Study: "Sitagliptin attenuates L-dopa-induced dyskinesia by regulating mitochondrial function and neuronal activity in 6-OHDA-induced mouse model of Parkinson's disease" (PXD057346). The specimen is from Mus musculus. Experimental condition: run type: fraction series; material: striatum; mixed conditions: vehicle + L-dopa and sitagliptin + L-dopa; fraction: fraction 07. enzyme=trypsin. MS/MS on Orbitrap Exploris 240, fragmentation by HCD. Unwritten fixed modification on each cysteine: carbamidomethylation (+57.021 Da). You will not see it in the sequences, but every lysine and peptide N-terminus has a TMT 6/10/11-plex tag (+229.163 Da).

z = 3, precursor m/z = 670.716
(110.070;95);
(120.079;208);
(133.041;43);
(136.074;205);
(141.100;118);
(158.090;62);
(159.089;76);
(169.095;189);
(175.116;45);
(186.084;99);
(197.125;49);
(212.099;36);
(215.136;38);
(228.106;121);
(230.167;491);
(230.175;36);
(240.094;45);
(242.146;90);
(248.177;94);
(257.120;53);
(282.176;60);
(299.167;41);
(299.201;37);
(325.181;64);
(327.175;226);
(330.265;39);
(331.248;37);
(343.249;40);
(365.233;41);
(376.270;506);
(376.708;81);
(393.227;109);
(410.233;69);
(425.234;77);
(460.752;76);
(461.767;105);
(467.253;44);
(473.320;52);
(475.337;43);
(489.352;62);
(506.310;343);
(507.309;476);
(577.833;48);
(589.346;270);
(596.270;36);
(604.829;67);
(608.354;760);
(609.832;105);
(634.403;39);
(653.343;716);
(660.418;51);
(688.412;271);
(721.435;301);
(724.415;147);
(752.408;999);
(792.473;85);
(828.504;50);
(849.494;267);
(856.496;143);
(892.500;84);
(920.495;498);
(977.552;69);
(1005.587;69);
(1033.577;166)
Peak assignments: y1 +K = 376.27; y2 +M = 507.31; y3 +T = 608.35; y4 +L = 721.44; y5 +A = 792.47; y6 +G = 849.49; y7 +Q = 977.55; b1 +Y = 393.23; b2 +L = 506.31; b3 +M[+15.9949] = 653.34; b4 +V = 752.41; b6 +PA = 920.50; b7 +L = 1033.58; b3-CH4SO = 589.35; b4-CH4SO = 688.41; b6-CH4SO = 856.50; a1 = 365.23; a4 = 724.42; a6 = 892.50; a7 = 1005.59; internal PA-CO = 141.10; internal QG-CO = 158.09; internal PA = 169.10; internal QG = 186.08; internal VP = 197.13; internal LT = 215.14; internal LQ = 242.15; internal QGA = 257.12; internal PAL = 282.18; internal LQG = 299.17; internal PALQ = 410.23; internal PALQG = 467.25; imm Y = 136.07; tag ion = 230.17
Best match: YLM[+15.9949]VPALQGALTMK
Reliability: secure
PTMs: oxidation on M3
Calculated mass: 2009.1459 Da
Explained intensity: 79%
Backbone bonds with an ion: 12 of 13
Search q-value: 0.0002
Species: Mus musculus
Order taken from the database: P5-A6